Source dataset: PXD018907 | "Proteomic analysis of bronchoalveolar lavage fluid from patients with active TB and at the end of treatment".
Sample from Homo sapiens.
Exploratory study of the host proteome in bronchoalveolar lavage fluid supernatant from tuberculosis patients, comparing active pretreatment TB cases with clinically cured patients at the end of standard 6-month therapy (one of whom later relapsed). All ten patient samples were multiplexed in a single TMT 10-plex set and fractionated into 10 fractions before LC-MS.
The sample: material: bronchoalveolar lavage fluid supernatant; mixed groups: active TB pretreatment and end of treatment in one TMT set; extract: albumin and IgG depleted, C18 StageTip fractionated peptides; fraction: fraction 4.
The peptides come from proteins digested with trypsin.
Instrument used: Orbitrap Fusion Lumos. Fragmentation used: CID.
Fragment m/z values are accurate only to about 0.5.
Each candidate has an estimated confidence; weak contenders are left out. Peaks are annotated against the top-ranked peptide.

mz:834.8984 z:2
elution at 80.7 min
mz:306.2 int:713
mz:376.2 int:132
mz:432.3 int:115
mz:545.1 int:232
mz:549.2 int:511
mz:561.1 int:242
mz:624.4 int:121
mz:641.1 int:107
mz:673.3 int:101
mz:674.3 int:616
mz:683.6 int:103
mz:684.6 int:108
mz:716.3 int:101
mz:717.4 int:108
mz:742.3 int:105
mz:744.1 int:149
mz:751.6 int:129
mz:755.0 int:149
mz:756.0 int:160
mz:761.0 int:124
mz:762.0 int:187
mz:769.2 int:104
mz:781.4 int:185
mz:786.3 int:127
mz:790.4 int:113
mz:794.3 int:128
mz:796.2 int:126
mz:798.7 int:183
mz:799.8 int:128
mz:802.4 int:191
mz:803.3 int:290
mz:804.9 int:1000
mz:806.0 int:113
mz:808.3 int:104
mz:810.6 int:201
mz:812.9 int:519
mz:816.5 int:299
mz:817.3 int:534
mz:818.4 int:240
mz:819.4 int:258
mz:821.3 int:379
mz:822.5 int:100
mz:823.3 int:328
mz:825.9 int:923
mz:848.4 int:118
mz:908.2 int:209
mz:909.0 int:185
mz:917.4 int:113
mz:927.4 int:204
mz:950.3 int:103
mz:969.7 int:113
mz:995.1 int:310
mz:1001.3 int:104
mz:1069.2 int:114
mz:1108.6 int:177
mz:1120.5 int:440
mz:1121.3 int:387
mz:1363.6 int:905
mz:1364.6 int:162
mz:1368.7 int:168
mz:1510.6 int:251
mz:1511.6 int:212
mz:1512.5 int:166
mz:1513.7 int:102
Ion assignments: parent-H2O++ at 825.9 | b10 at 1363.6 | y2 at 306.2 | b4 at 674.3 | y4 at 549.2 | b8 at 1120.5 | b5 at 821.3 | y8 at 995.1 | b5-H2O at 803.3 | b3 at 561.1 | b6 at 908.2 | y9 at 1108.6 | y11 at 1368.7 | b10 isotope at 1364.6 | y6 at 761.0 | y7 at 848.4 | b2 at 432.3
First choice: (tmt)-AMELFSPDQDMR
Estimated probability: 0.99
Mods: a TMT 6/10/11-plex tag on the N-terminus; Molecular formula: C68[13C]4H114N17[15N]O23S2; Theoretical neutral mass: 1667.7850 Da; Precursor error: -1.7 ppm; Bond coverage: 8 of 11; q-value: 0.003; Measured neutral mass: 1667.782 Da; Order not fixed by the main ion series: P7-D8, Q9-D10, M11-R12